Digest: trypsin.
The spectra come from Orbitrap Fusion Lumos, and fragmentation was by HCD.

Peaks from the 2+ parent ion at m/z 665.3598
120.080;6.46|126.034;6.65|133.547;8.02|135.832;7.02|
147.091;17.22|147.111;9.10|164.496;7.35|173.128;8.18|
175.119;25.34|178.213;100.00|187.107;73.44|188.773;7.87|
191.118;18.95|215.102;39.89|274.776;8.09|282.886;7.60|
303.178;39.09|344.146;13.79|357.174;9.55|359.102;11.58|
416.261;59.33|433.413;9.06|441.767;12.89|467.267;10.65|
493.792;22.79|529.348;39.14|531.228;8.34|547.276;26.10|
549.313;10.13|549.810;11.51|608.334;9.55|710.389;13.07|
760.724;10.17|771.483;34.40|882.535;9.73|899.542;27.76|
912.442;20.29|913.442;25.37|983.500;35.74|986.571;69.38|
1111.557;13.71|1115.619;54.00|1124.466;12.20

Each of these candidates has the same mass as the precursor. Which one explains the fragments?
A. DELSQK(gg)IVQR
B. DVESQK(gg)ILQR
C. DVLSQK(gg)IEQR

(B)
b and y ions matched: 2 for A, 11 for B and 4 for C.

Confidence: near certain, 99%
Interpreted peaks:
y1+: 175.12
y2+: 303.18
y3+: 416.26
y4+: 529.35
y5+: 771.48
y6+: 899.54
y7+: 986.57
y7++: 493.79
y8+: 1115.62
b2+: 215.10
b3+: 344.15
y8-H2O++: 549.31
a2+: 187.11
y8-H2O++ iso1: 549.81